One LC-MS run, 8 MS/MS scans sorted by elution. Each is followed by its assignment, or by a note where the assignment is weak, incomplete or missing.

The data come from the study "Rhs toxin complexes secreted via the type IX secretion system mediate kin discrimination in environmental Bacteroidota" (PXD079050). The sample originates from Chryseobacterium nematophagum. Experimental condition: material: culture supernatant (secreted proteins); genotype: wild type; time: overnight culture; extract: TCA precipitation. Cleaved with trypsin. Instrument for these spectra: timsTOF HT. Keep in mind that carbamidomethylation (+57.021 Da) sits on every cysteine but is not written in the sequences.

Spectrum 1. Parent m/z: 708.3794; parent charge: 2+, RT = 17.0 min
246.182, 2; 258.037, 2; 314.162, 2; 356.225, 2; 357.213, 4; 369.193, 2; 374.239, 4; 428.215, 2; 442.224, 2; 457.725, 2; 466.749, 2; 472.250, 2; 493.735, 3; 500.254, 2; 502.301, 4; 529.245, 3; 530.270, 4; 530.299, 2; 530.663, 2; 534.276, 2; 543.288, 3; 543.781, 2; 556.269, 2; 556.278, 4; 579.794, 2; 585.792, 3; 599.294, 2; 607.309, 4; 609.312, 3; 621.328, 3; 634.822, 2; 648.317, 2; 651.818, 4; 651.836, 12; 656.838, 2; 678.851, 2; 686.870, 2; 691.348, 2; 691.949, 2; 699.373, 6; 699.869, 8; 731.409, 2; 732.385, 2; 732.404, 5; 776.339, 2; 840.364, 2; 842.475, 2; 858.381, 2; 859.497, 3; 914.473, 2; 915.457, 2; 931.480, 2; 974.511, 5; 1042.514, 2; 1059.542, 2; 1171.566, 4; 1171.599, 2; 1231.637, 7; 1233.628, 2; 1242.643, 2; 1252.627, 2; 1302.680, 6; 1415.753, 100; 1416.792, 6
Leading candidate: LAEQN(deam)KTQQQVK (0.50); alternatively LAEQNKTQ(deam)QQVK (0.45)
From protein: Type IV secretion system putative lipoprotein virB7 (bamD, A0A3M7LGD4); Measured neutral mass: 1414.744 Da
Interpreted peaks under the best match: 246.18 (y2), 357.21 (y3-NH3), 374.24 (y3), 442.22 (b4), 457.73 (b8²⁺), 502.30 (y4), 543.29 (y9-NH3²⁺), 585.79 (b10²⁺), 607.31 (y10-H2O²⁺), 651.84 (y11²⁺), 699.37 (p-H2O²⁺), 699.87 (p-NH3²⁺), 731.41 (y6), 842.48 (y7-NH3), 859.50 (y7), 914.47 (b8), 974.51 (y8), 1042.51 (b9), 1231.64 (y10), 1252.63 (b11-NH3), 1302.68 (y11), 1415.75 (p)

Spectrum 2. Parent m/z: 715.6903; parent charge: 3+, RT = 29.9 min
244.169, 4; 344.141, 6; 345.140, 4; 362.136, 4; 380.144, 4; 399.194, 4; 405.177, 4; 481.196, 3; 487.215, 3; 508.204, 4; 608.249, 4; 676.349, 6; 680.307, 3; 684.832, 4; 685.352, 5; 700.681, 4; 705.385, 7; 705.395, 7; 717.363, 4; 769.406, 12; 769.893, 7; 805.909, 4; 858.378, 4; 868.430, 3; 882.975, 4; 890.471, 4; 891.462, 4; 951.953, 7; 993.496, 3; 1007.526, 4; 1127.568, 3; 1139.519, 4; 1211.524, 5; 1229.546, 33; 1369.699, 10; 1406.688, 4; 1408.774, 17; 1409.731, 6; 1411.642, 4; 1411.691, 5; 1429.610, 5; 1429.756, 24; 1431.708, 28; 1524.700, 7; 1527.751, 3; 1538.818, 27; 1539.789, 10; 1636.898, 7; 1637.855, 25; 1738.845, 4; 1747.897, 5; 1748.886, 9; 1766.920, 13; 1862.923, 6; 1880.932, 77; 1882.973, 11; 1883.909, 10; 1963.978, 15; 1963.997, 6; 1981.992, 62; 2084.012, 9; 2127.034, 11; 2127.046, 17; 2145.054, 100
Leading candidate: YTDQVEFQ(deam)KGDKNYALPK (0.55)
Measured neutral mass: 2144.049 Da
Interpreted peaks: 244.17 (y2), 345.14 (internal TDQ), 362.14 (b3-H2O), 380.14 (b3), 508.20 (b4), 705.39 (y12²⁺), 705.40 (y6), 769.89 (y13²⁺), 1409.73 (y12), 1637.86 (y14), 1747.90 (y15-H2O), 1748.89 (y15-NH3), 1862.92 (y16-H2O), 1880.93 (y16), 1883.91 (b16-H2O), 1963.98 (y17-H2O), 1981.99 (y17), 2145.05 (p)

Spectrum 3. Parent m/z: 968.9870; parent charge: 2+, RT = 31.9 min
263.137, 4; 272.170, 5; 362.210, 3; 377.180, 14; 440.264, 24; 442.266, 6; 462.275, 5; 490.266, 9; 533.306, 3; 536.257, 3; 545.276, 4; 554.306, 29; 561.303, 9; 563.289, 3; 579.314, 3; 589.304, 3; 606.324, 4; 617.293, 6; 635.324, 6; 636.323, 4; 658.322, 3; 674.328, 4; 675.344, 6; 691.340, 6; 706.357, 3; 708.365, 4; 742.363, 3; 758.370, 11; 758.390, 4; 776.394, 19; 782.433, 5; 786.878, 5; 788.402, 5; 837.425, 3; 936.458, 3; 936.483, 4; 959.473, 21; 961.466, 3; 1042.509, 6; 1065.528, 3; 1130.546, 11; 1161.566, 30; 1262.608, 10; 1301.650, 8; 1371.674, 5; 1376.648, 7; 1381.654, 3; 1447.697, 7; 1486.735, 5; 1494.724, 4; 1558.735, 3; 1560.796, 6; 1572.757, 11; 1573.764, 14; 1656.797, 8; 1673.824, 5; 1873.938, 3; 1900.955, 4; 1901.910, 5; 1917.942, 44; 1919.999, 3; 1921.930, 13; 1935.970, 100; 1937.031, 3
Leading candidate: VYNIANTPQNNQYIQ(deam)R (0.65); alternatively VYNIANTPQNNQ(deam)YIQR (0.30)
From protein: Protein glutaminase domain-containing protein (D1632_12140, A0A3M7L8S4); Measured neutral mass: 1935.959 Da
Interpreted peaks under the best match: 263.14 (b2), 377.18 (b3), 462.28 (a4), 490.27 (b4), 533.31 (a5), 561.30 (b5), 563.29 (y4-NH3), 658.32 (b6-NH3), 675.34 (b6), 691.34 (y5-NH3), 708.37 (y5), 758.39 (b7-H2O), 776.39 (b7), 936.46 (y7), 1161.57 (y9), 1262.61 (y10), 1376.65 (y11), 1447.70 (y12), 1560.80 (y13), 1656.80 (y14-H2O)

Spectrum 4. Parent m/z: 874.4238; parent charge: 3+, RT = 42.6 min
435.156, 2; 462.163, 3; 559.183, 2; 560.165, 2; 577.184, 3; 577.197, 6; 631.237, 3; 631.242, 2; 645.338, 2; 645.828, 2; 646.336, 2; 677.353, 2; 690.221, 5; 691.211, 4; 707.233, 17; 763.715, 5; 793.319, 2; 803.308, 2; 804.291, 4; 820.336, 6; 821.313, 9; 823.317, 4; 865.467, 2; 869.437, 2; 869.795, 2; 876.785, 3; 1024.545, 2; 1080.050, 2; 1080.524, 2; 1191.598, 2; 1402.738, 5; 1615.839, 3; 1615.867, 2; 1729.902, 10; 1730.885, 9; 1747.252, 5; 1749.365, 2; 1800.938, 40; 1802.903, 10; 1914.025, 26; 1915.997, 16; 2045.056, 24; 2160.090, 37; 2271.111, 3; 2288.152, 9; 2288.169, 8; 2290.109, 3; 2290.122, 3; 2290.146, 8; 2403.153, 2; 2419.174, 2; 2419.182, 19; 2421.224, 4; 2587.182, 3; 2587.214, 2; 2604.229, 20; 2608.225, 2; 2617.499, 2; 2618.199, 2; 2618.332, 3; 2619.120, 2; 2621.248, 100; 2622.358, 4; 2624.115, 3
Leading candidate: SDMQN(deam)MIANNVIVENRNPQGFTK (0.70); alternatively SDMQ(deam)NMIANNVIVENRNPQGFTK (0.30)
From protein: RHS repeat-associated core domain-containing protein (D1632_15395, A0A3M7L9P9); Measured neutral mass: 2620.250 Da
Interpreted peaks under the best match: 462.16 (b4), 559.18 (b5-H2O), 560.17 (b5-NH3), 577.20 (b5), 645.34 (y11²⁺), 677.35 (y6), 690.22 (b6-H2O), 691.21 (b6-NH3), 793.32 (a7), 803.31 (b7-H2O), 804.29 (b7-NH3), 821.31 (b7), 865.47 (y15²⁺), 1402.74 (y12), 1615.87 (y14), 1729.90 (y15), 1800.94 (y16), 1914.03 (y17), 2045.06 (y18), 2160.09 (y19), 2271.11 (y20-NH3), 2288.15 (y20), 2419.18 (y21), 2621.25 (p)

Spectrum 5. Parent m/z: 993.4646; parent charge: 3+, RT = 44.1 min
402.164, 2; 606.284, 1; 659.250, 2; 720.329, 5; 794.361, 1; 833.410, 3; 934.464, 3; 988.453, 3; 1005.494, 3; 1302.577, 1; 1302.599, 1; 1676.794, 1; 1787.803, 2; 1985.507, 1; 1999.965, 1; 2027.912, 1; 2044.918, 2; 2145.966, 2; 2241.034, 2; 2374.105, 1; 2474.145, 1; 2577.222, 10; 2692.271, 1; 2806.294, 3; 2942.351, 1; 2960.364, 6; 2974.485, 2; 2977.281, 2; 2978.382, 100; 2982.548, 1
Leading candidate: TANDPCPSGFRVPTSAEWATLNTNN(deam)TR (0.50); alternatively TANDPCPSGFRVPTSAEWATLNTN(deam)NTR (0.45)
From protein: Fibrobacter succinogenes major paralogous domain-containing protein (D1632_03365, A0A3M7LE72); Measured neutral mass: 2977.372 Da
Interpreted peaks under the best match: 402.16 (b4), 606.28 (y5), 659.25 (b6), 720.33 (y6), 794.36 (b15²⁺), 833.41 (y7), 934.46 (y8), 1005.49 (y9), 1302.60 (b12), 1676.79 (y15), 1787.80 (b17), 2027.91 (b19-NH3), 2044.92 (b19), 2145.97 (b20), 2241.03 (b21-H2O), 2474.15 (b23), 2577.22 (y23), 2692.27 (y24), 2806.29 (y25), 2978.38 (p)

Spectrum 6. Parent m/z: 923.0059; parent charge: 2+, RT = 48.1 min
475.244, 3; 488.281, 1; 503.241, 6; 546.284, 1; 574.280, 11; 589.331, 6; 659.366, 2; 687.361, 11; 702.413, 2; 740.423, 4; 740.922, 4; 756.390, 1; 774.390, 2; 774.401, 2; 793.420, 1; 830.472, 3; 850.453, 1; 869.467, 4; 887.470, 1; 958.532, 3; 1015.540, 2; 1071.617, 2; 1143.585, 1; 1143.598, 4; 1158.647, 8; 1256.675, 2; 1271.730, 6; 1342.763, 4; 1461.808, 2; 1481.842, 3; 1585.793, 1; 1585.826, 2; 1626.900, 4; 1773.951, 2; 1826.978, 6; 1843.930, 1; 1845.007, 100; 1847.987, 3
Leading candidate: AAFQKVQ(deam)AIGVPMNQ(deam)LK (0.15); alternatively AAFQ(deam)KVQAIGVPMNQ(deam)LK (0.10); alternatively AAFQKVQ(deam)AIGVPMN(deam)QLK (0.05); alternatively NTKSEIIELNRMIQR (0.05)
Measured neutral mass: 1843.997 Da
Interpreted peaks under the best match: 756.39 (b7-H2O), 774.40 (b7), 793.42 (b15²⁺), 887.47 (y8), 958.53 (b9), 1015.54 (b10), 1585.79 (b15), 1773.95 (y16)

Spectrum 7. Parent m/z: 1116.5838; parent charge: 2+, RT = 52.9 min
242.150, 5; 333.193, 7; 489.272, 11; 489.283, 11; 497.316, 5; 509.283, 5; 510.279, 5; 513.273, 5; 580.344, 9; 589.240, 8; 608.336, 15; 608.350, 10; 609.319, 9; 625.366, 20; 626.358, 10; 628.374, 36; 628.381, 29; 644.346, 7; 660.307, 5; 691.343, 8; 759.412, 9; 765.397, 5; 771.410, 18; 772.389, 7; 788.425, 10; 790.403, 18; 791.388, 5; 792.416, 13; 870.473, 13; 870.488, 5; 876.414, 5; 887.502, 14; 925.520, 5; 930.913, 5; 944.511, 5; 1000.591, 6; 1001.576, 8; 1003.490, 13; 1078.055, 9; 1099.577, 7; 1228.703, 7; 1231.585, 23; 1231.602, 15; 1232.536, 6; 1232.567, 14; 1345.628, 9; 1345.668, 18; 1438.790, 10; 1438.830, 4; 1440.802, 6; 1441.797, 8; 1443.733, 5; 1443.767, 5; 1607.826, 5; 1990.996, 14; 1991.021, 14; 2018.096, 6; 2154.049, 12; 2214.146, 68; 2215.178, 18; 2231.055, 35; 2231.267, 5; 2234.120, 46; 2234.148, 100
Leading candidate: QLIN(deam)GVYVIDIEDNGVSVQR (0.65)
Measured neutral mass: 2231.153 Da
Interpreted peaks: 242.15 (b2), 489.28 (y4), 608.34 (b6-H2O), 609.32 (b6-NH3), 626.36 (b6), 759.41 (y7), 771.41 (b7-H2O), 772.39 (b7-NH3), 870.47 (b8-H2O), 1001.58 (b9), 1003.49 (y9), 1099.58 (b10-NH3), 1231.59 (y11), 1443.73 (y13), 1991.00 (y18)

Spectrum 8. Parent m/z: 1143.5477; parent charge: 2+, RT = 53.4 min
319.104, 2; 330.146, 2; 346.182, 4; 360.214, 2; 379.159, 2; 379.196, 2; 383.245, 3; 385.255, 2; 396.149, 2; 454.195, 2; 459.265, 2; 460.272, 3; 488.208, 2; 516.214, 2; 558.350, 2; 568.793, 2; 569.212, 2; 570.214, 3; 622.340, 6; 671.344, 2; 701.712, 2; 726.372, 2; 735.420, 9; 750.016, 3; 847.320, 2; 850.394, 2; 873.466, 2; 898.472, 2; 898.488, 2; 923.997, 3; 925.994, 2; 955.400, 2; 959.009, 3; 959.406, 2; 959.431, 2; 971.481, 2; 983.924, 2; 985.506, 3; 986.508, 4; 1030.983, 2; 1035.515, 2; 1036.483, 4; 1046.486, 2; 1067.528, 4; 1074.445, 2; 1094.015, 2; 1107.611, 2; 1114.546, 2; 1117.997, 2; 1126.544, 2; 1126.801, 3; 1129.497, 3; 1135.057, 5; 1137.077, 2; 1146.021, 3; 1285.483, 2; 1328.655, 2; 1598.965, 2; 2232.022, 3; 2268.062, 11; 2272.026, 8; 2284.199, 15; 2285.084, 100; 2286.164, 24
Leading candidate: NTN(deam)GQAMQIDNLSYIYLGNR (0.45); alternatively NTNGQ(deam)AMQIDNLSYIYLGNR (0.30); alternatively N(deam)TNGQAMQIDNLSYIYLGNR (0.15)
From protein: RHS repeat-associated core domain-containing protein (D1632_15395, A0A3M7L9P9); Measured neutral mass: 2285.081 Da
Interpreted peaks under the best match: 346.18 (y3), 459.27 (y4), 570.21 (b6-NH3), 735.42 (y6), 898.47 (y7), 959.43 (b9), 985.51 (y8), 1074.45 (b10)